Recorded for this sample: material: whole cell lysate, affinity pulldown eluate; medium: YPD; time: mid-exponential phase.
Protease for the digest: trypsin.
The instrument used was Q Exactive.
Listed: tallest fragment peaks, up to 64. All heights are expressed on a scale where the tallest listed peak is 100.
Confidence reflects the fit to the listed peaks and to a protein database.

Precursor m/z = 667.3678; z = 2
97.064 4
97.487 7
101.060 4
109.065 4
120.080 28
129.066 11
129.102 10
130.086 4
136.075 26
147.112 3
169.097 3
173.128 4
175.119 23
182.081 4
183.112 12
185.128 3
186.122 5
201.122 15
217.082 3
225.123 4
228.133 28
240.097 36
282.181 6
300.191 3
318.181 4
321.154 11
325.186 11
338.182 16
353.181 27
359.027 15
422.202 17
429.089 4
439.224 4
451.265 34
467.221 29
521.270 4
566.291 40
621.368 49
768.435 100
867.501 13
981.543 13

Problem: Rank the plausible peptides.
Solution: (pyro)-QQLNVFGIIYR
Confidence: 99%

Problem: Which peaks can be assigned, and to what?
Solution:
  768.435 y6+
  621.368 y5+
  566.291 b5+
  240.097 b2+
  451.265 y3+
  467.221 b4+
  228.133 internal LN
  120.080 imm F
  353.181 b3+
  136.075 imm Y
  175.119 y1+
  338.182 y2+
  867.501 y7+
  981.543 y8+
  325.186 a3+
  321.154 y2-NH3+
  318.181 internal FGI

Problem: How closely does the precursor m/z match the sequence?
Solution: The mass error is +1.5 ppm, as the calculated m/z is 667.3668.

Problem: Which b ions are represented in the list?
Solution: b2, b3, b4 and b5.